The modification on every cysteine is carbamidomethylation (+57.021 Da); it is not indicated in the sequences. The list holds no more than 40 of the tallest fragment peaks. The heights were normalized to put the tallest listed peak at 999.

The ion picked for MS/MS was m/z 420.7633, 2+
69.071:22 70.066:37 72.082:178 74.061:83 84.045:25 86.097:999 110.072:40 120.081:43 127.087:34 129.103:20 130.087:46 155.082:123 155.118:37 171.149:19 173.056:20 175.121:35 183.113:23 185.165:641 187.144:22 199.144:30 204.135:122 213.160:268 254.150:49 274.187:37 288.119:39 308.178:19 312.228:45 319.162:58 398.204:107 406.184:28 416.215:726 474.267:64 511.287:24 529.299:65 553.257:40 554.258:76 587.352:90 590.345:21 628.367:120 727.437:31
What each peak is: {"y2 +GK": 204.135, "y3 +N(deam)": 319.162, "y4 +P": 416.215, "y5 +I": 529.299, "y6 +V": 628.367, "y7 +V": 727.437, "b2 +IV": 213.160, "b3 +V": 312.228, "y1-18": 129.103, "y1-17": 130.087, "y4-18": 398.204, "a2": 185.165, "VV-28 internal": 171.149, "N(deam)G internal": 173.056, "VV internal": 199.144, "immonium P": 70.066, "immonium V": 72.082, "immonium L/I": 86.097}
Best hit: IVVIPN(deam)GK [99%]
PTMs: deamidation on N6
Formula: C39H69N9O11
Precursor error: +0.5 ppm
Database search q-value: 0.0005
Protein match: Small-conductance mechanosensitive channel (mscS, A0A6L9JPS6)
Position in protein: 162-169
Neutral mass: 839.512 Da
Residues whose order the peaks leave open: G7-K8

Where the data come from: The sample under study is from Photorhabdus laumondii. Peptides were generated by digestion with trypsin. Acquisition instrument: Q Exactive.